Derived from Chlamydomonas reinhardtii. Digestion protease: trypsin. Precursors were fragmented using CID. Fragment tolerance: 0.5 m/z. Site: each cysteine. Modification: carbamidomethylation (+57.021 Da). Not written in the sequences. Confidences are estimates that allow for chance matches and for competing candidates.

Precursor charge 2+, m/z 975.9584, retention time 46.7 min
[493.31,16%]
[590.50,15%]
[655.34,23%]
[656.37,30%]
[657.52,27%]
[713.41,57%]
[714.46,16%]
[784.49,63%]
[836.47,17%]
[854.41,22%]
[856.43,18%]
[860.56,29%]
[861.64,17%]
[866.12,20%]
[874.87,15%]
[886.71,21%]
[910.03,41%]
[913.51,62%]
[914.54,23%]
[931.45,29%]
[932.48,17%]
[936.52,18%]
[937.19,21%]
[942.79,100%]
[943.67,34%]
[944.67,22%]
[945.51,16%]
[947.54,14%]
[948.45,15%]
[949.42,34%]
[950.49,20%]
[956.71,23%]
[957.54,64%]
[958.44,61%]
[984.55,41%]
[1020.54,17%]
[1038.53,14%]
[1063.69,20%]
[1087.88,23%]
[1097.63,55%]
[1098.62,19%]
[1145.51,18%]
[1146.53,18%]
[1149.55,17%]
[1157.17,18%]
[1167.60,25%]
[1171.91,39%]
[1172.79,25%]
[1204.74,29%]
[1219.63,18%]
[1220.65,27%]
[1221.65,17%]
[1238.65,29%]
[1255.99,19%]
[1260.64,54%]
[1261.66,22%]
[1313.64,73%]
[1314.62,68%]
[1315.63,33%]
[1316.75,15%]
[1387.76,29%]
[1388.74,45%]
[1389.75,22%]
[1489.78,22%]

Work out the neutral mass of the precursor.
1949.902 Da. Working: subtract the proton mass 1.00728 from the m/z, then multiply by 2.

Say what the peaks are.
493.31 (y5); 656.37 (y6); 713.41 (y7); 784.49 (y8); 913.51 (y9); 984.55 (y10); 1097.63 (y11); 1260.64 (y12); 1388.74 (y13); 1489.78 (y14); 854.41 (b7); 1038.53 (b9); 1167.60 (b10); 1238.65 (b11); 836.47 (b7-H2O); 949.42 (b8-H2O); 1020.54 (b9-H2O); 1149.55 (b10-H2O); 1220.65 (b11-H2O); 714.46 (y7+i); 914.54 (y9+i); 1098.62 (y11+i); 1261.66 (y12+i); 1389.75 (y13+i)

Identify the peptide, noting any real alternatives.
TTQMTQYLAEAGYTSTGK - 99%

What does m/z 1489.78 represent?
Peak m/z 1489.78 -> y14: the last 14 residues (TQYLAEAGYTSTGK), charge 1+.

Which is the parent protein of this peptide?
DEAH-box nuclear pre-mRNA splicing factor (CHLRE_08g358563v5, A0A2K3DG81), residues 565 to 582.

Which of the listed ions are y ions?
y5, y6, y7, y8, y9, y10, y11, y12, y13 and y14.